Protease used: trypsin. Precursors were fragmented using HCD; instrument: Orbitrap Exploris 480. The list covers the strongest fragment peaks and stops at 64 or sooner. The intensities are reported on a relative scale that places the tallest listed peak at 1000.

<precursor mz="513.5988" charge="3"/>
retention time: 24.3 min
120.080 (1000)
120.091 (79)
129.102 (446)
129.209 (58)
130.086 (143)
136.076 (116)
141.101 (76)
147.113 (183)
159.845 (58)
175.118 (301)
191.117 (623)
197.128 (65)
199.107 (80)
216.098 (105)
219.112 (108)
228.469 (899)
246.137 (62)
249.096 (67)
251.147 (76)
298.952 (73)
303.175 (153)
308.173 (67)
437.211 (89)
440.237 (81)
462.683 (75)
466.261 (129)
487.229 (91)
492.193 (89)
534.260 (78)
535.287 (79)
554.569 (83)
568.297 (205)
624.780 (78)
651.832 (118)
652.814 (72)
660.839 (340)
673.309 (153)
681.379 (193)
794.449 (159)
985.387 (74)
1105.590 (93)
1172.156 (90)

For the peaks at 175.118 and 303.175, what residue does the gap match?
The residue matching the gap of 128.057 is glutamine (Q), residue mass 128.059.

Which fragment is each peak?
175.118: y_1
303.175: y_2
440.237: y_3
568.297: y_4
681.379: y_5
794.449: y_6
466.261: y_7²⁺
1105.590: y_9
660.839: y_11²⁺
219.112: b_2
651.832: y_11-H2O²⁺
191.117: a_2
216.098: internal-SQ
251.147: internal-HL
120.080: immonium F

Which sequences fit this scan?
AFSQSSHLIQHQR
Confidence in the match: very strong
Alternatives: none found

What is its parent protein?
Zinc finger protein 3 (ZNF3, P17036), residues 236 to 248.

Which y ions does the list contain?
y1, y2, y3, y4, y5, y6, y7, y9 and y11.